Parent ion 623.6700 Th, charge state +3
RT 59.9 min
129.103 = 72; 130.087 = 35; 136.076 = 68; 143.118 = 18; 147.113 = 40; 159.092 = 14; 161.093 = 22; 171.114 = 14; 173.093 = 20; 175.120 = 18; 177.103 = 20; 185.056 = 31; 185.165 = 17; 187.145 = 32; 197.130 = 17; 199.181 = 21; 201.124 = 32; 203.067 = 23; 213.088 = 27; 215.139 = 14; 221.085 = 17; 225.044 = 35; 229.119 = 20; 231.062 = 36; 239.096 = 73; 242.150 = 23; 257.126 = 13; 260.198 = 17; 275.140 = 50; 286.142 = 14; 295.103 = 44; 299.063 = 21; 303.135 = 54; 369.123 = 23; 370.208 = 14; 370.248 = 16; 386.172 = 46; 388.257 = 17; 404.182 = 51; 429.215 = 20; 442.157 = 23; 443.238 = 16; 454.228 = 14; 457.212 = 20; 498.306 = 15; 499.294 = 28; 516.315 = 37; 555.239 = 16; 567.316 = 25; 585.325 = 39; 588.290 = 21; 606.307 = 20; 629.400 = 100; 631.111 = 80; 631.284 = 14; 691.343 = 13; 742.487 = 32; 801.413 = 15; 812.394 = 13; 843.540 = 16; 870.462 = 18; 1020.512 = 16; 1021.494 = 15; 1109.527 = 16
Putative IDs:
1) DDLKLPNDDTLLQQIK, very strong
Chemical formula: C81H137N21O29; Theoretical neutral mass: 1867.9891 Da; Backbone bonds with an ion: 9 of 15
Peak labels: 147.113 -> y1; 260.198 -> y2; 388.257 -> y3; 516.315 -> y4; 629.400 -> y5; 742.487 -> y6; 843.540 -> y7; 231.062 -> b2; 585.325 -> b5; 129.103 -> y1-18; 130.087 -> y1-17; 370.248 -> y3-18; 498.306 -> y4-18; 499.294 -> y4-17; 454.228 -> b4-18; 567.316 -> b5-18; 203.067 -> a2; 370.208 -> LQQ internal; 442.157 -> PNDD internal

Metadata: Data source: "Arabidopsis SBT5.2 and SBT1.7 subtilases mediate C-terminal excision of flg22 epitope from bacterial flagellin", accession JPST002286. Experimental condition: organism: Arabidopsis thaliana; strain: Columbia; material: submerged culture medium; genotype: wild type; medium: B5 liquid medium with 1% sucrose; extract: Lys-C/trypsin digest. Enzyme used for proteolysis: trypsin. Instrument: Q Exactive, HCD.